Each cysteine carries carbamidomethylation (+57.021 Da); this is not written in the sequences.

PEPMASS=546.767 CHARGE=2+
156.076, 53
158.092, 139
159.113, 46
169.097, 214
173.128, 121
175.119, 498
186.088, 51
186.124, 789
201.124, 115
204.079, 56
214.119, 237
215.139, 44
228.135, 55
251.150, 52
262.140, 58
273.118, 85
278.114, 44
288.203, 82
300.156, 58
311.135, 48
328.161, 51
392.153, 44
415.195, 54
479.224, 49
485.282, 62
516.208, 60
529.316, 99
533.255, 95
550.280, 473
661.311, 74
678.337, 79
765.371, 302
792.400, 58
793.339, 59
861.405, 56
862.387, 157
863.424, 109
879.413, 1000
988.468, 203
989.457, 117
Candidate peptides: {"NVNSQPFMR": "99%"}
Share of listed intensity explained: 67%
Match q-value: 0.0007
Identified fragments:
  158.092 y1-NH3
  175.119 y1
  186.124 a2
  214.119 b2
  311.135 b3-NH3
  328.161 b3
  415.195 b4
  533.255 y4-NH3
  550.280 y4
  661.311 y5-NH3
  678.337 y5
  765.371 y6
  861.405 y7-H2O
  862.387 y7-NH3
  879.413 y7

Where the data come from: The biological source of the sample is Nicotiana benthamiana. Sample conditions: material: leaf; treatment: AZD-8055 (TOR inhibitor); dose: 10 µM. Protease used: trypsin. The instrument was Q Exactive, and the fragmentation method was HCD.